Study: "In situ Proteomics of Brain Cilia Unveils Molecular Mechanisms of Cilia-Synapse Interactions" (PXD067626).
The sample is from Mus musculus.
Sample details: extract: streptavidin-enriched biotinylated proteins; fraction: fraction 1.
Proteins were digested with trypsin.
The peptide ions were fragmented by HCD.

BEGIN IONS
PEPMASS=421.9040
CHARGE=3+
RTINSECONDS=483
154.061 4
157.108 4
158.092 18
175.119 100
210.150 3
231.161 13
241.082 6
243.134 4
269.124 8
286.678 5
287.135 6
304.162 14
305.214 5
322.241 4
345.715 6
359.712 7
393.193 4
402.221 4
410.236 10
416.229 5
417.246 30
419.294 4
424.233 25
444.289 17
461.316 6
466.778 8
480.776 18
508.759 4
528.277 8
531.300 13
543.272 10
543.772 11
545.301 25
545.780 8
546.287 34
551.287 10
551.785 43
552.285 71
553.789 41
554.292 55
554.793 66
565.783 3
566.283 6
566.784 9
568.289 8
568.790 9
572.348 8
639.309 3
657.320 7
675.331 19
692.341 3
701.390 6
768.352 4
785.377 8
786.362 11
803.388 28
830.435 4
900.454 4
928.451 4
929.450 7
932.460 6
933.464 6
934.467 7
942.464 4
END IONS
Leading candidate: (+304.21)-RQEELER (99%)
Formula: C46[13C]7H91N15[15N]2O18
Cleavages seen: 6 of 6
Source protein: Secretory carrier-associated membrane protein 1 (Scamp1, Q8K021)
Protein positions: 90-96
Taxon: Mus musculus
Residues whose order the peaks leave open: none
Interpreted peaks: 175.12: y1, 546.29: y4, 417.25: y3, 803.39: y6, 545.30: b6 2+, 424.23: b4 2+, 675.33: y5, 158.09: y1-NH3, 480.78: b5 2+, 304.16: y2, 231.16: b1 2+, 786.36: y6-NH3, 572.35: b2-NH3, 785.38: y6-H2O, 528.28: y4-H2O, 657.32: y5-H2O, 359.71: b3 2+, 701.39: b3-NH3, 287.14: y2-NH3, 461.32: b1, 305.21: whole tag, 286.68: b2-NH3 2+, 416.23: p-NH3 3+, 157.11: y1-H2O, 243.13: int. EL, 830.44: b4-NH3, 393.19: y6-H2O 2+